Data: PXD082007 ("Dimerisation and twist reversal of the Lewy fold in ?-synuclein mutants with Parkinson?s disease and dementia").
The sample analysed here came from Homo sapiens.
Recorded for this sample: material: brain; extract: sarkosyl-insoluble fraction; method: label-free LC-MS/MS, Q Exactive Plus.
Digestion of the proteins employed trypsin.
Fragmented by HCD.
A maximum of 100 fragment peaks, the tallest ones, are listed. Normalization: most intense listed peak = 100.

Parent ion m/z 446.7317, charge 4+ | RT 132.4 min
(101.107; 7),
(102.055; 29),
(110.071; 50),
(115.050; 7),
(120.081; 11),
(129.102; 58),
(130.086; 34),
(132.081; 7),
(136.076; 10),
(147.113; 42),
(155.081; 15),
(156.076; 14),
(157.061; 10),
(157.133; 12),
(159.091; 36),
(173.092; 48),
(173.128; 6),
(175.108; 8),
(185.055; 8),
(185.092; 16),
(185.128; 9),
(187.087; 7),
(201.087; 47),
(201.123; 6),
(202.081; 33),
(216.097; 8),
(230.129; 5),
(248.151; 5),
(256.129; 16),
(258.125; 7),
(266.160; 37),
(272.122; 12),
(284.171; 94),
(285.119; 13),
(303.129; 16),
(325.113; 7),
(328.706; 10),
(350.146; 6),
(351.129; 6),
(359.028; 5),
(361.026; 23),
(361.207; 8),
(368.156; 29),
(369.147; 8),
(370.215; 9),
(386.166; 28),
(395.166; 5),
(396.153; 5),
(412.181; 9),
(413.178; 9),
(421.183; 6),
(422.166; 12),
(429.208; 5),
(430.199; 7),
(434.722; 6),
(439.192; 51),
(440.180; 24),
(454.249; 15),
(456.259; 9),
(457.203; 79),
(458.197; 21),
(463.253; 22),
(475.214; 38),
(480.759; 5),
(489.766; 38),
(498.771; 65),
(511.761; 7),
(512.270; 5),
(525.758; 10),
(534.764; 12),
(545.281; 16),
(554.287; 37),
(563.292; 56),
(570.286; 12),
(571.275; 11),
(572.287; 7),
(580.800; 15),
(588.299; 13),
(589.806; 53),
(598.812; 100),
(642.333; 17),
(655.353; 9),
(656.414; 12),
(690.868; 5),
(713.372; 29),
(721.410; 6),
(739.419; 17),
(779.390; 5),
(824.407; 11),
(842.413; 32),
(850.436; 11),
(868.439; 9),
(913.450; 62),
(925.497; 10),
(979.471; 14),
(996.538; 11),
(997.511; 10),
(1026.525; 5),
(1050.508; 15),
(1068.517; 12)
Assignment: SNTTAIAEAWARLDHK, almost certain
Modifications: none
Intensity explained: 64%
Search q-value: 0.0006
Marked peaks: y10^2 at 598.812, y2 at 284.171, b5-H2O at 457.203, y8^2 at 498.771, y1-H2O at 129.102, y9^2 at 563.292, y10-H2O^2 at 589.806, imm(H) at 110.071, internal TA at 173.092, internal AE at 201.087, y1 at 147.113, b5 at 475.214, y8-H2O^2 at 489.766, y9-H2O^2 at 554.287, y2-H2O at 266.160, imm(W) at 159.091, y1-NH3 at 130.086, b2 at 202.081, imm(E) at 102.055, b4-H2O at 386.166, y7^2 at 463.253, y6 at 739.419, b3 at 303.129, internal TA-H2O at 155.081, y7-H2O^2 at 454.249, b3-H2O at 285.119, b6 at 588.299, internal AI-CO at 157.133, internal AEA at 272.122, b6-H2O at 570.286, y8 at 996.538, b6-NH3 at 571.275, y7 at 925.497, y11^2 at 655.353, y6^2 at 370.215, internal ARLD at 456.259, internal AI at 185.128, b2-NH3 at 185.055, y6-H2O^2 at 361.207, internal NT at 216.097, internal AW at 258.125, imm(K) at 101.107, y6-H2O at 721.410, y12^2 at 690.868, internal AW-CO at 230.129